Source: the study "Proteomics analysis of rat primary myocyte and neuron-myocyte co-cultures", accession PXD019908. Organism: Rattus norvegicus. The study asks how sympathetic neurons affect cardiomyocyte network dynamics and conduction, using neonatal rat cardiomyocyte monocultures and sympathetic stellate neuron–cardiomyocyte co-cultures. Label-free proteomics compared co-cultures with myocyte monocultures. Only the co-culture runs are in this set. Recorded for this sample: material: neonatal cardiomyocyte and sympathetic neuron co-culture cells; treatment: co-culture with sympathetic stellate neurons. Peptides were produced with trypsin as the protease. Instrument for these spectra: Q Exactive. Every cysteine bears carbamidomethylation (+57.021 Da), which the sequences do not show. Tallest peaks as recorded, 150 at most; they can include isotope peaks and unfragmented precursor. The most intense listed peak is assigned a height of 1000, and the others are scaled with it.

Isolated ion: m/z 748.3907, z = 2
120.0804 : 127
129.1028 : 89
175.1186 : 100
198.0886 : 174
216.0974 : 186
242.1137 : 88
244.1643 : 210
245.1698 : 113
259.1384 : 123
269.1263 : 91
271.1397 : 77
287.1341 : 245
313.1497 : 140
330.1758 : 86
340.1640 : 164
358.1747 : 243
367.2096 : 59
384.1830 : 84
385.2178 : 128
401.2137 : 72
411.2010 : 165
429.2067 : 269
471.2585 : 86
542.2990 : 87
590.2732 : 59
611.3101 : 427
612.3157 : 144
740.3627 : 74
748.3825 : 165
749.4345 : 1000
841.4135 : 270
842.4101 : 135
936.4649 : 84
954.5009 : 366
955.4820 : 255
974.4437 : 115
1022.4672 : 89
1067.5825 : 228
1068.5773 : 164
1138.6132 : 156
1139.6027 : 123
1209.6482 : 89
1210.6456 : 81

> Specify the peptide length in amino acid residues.
It contains 15 residues.

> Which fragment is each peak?
* 385.22 = y(3)+
* 611.31 = y(5)+
* 740.36 = y(6)+
* 841.41 = y(7)+
* 954.50 = y(8)+
* 1067.58 = y(9)+
* 1138.61 = y(10)+
* 1209.65 = y(11)+
* 216.10 = b(3)+
* 287.13 = b(4)+
* 358.17 = b(5)+
* 429.21 = b(6)+
* 542.30 = b(7)+
* 129.10 = y(1)-H2O+
* 367.21 = y(3)-H2O+
* 936.46 = y(8)-H2O+
* 198.09 = b(3)-H2O+
* 269.13 = b(4)-H2O+
* 340.16 = b(5)-H2O+
* 411.20 = b(6)-H2O+
* 259.14 = a(4)+
* 330.18 = a(5)+
* 401.21 = a(6)+
* 271.14 = int(GAAA)
* 612.32 = y(5)+ M+1
* 842.41 = y(7)+ M+1
* 1068.58 = y(9)+ M+1
* 1210.65 = y(11)+ M+1

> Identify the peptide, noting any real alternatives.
{"ASGAAAIITEPEHTK": "99%"}